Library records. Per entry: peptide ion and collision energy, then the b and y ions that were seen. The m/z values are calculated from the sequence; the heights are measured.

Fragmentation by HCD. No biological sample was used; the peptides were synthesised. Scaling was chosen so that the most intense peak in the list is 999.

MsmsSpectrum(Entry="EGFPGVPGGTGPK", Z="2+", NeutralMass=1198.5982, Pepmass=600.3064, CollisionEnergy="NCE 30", peaks={187.071: (170, "b2"), 301.187: (20, "y3"), 307.169: (30, "y7²⁺"), 334.140: (60, "b3"), 356.703: (10, "y8²⁺"), 433.740: (549, "y10²⁺"), 459.256: (10, "y5"), 488.214: (10, "b5"), 507.274: (40, "y11²⁺"), 516.278: (30, "y6"), 587.282: (30, "b6"), 613.330: (999, "y7"), 712.399: (50, "y8"), 769.420: (150, "y9"), 866.473: (619, "y10")})

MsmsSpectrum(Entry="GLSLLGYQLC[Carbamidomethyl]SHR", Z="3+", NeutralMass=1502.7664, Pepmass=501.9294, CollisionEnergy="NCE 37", peaks={171.113: (559, "b2"), 175.119: (400, "y1"), 258.145: (270, "b3"), 280.124: (30, "y4²⁺"), 312.178: (180, "y2"), 336.666: (30, "y5²⁺"), 371.229: (90, "b4"), 399.210: (380, "y3"), 400.695: (90, "y6²⁺"), 482.227: (120, "y7²⁺"), 510.738: (300, "y8²⁺"), 559.241: (859, "y4"), 567.280: (200, "y9²⁺"), 623.822: (20, "y10²⁺"), 667.338: (30, "y11²⁺"), 672.325: (999, "y5"), 800.383: (649, "y6"), 963.447: (230, "y7"), 1020.468: (789, "y8"), 1133.552: (220, "y9")})

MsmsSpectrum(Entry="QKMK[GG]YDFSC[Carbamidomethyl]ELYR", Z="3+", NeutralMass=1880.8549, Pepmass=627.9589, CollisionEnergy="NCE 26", peaks={175.119: (140, "y1"), 257.161: (20, "b2"), 338.182: (230, "y2"), 370.673: (230, "y5²⁺"), 388.201: (80, "b3"), 414.189: (180, "y6²⁺"), 451.266: (320, "y3"), 454.718: (50, "b6²⁺"), 487.724: (150, "y7²⁺"), 545.237: (40, "y8²⁺"), 571.769: (60, "b8²⁺"), 580.309: (549, "y4"), 626.769: (50, "y9²⁺"), 651.784: (40, "b9²⁺"), 740.340: (839, "y5"), 747.838: (80, "y10²⁺"), 793.403: (40, "b5"), 813.358: (250, "y11²⁺"), 827.372: (999, "y6"), 877.405: (70, "y12²⁺"), 908.429: (50, "b6"), 974.440: (330, "y7"), 1055.498: (50, "b7"), 1089.467: (200, "y8"), 1252.530: (90, "y9")})